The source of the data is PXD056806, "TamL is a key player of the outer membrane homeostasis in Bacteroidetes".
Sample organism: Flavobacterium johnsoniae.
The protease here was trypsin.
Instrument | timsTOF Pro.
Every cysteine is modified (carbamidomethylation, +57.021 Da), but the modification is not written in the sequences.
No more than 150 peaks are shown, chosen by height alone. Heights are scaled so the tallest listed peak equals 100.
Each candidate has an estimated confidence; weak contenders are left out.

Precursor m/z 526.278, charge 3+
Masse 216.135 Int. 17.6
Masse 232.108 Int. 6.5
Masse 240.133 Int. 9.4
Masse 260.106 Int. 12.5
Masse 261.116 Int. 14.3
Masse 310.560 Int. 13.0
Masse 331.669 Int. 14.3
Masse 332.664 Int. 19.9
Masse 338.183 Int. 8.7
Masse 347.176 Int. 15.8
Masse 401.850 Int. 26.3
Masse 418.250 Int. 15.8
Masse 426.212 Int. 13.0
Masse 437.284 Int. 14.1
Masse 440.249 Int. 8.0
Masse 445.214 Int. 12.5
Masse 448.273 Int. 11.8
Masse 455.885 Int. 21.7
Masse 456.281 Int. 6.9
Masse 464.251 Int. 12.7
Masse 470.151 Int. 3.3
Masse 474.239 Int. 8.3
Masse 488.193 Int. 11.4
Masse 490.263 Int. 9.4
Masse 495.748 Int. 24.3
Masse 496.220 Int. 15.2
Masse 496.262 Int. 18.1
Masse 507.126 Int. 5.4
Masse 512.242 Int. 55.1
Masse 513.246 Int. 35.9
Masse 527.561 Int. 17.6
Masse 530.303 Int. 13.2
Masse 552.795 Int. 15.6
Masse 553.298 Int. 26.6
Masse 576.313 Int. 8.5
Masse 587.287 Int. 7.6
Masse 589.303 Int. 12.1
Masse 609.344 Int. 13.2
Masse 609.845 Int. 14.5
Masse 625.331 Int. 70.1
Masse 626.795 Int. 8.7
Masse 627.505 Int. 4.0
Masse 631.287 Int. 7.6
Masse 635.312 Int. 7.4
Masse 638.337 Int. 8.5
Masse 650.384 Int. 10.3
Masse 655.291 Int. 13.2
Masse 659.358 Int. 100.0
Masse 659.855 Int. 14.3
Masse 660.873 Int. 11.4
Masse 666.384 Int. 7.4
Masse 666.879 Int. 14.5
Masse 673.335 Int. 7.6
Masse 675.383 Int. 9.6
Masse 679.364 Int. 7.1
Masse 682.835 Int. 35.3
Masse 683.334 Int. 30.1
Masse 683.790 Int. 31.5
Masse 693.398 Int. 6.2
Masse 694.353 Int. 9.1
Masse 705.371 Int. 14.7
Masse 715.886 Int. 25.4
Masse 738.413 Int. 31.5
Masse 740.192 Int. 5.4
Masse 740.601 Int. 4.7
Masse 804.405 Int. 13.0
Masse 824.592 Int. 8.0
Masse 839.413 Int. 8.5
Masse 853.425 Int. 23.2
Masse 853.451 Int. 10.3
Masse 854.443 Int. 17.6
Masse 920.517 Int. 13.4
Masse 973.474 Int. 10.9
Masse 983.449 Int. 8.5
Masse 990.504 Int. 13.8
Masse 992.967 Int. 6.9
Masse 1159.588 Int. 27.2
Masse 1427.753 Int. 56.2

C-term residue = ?
The residue is arginine (R).

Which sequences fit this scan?
MQTLIHDLLSYSR
Estimated probability: 0.99

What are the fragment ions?
232.108 -> a2, 260.106 -> b2, 456.281 -> internal-QTLI, 474.239 -> b4, 495.748 -> y8^2+, 512.242 -> y4, 513.246 -> y4 13C, 625.331 -> y5, 659.358 -> y11^2+, 659.855 -> y11^2+ 13C, 738.413 -> y6, 839.413 -> b7, 853.451 -> y7, 973.474 -> y8-17, 990.504 -> y8, 1427.753 -> y12-18

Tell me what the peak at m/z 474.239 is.
At m/z 474.239: b4, corresponding to the first 4 residues (MQTL), charge 1+.

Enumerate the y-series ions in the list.
y4, y5, y6, y7, y8 and y11.

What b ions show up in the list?
b2, b4 and b7.

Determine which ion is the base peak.
Ion: y11^2+. m/z: 659.358. Corresponds to the last 11 residues (TLIHDLLSYSR), charge 2+.